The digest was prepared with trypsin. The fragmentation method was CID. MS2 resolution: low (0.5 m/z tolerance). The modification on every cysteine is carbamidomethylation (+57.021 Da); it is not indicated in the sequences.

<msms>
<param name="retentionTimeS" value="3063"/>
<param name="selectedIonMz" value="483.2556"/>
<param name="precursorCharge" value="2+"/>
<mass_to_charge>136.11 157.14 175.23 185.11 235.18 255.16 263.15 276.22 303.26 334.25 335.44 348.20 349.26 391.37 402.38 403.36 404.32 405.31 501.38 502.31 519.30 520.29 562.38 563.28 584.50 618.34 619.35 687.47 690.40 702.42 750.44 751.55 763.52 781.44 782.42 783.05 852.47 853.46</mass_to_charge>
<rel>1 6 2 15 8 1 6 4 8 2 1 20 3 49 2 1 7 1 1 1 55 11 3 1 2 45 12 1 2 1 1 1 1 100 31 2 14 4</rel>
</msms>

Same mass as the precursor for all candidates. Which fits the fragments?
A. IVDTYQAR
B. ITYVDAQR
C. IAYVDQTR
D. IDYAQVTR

C (IAYVDQTR). Counting the matched b and y ions gives 2 for A, 4 for B, 12 for C and 4 for D.

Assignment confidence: 0.99
Labelled peaks: 276.22: y2; 404.32: y3; 519.30: y4; 618.34: y5; 781.44: y6; 391.37: y6++; 852.47: y7; 185.11: b2; 348.20: b3; 562.38: b5; 690.40: b6; 136.11: imm Y; 405.31: y3 13C; 520.29: y4 13C; 563.28: b5 13C; 619.35: y5 13C; 782.42: y6 13C; 853.46: y7 13C